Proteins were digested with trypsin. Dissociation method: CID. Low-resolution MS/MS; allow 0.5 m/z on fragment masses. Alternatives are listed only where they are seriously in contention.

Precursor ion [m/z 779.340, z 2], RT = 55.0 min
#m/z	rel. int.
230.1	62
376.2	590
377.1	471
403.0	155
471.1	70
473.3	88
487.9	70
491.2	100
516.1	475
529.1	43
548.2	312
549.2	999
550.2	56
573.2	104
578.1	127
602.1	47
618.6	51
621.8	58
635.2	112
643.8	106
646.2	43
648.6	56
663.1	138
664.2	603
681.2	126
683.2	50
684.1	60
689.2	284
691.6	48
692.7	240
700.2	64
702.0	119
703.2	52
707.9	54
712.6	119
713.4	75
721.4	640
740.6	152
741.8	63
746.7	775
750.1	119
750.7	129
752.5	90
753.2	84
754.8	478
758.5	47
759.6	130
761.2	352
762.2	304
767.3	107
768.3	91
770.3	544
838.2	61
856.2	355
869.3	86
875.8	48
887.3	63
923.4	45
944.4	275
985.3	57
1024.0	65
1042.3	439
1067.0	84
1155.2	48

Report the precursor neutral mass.
1556.665 Da [(m/z − 1.00728) × 2].

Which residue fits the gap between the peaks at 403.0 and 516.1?
They sit 113.1 apart, and that matches leucine or isoleucine (L/I) (residue mass 113.1).

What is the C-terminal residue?
Residue: lysine (K).

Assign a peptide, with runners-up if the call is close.
[Acetyl]-MDNLGES[Phospho]PTDK[TMT6plex] (confident)

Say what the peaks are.
y1 at 376.2 | b3 at 403.0 | y2 at 491.2 | b4 at 516.1 | y8-H3PO4^2 at 529.1 | b5 at 573.2 | y8^2 at 578.1 | y9^2 at 635.2 | y10-H3PO4^2 at 643.8 | b6-H2O at 684.1 | y4 at 689.2 | y10^2 at 692.7 | b6 at 702.0 | y5-H3PO4 at 758.5 | precursor-H2O^2 at 770.3 | y5-H2O at 838.2 | y5 at 856.2 | b7 at 869.3 | y6-H3PO4 at 887.3 | y7-H3PO4 at 944.4 | y6 at 985.3 | y7 at 1042.3 | y8 at 1155.2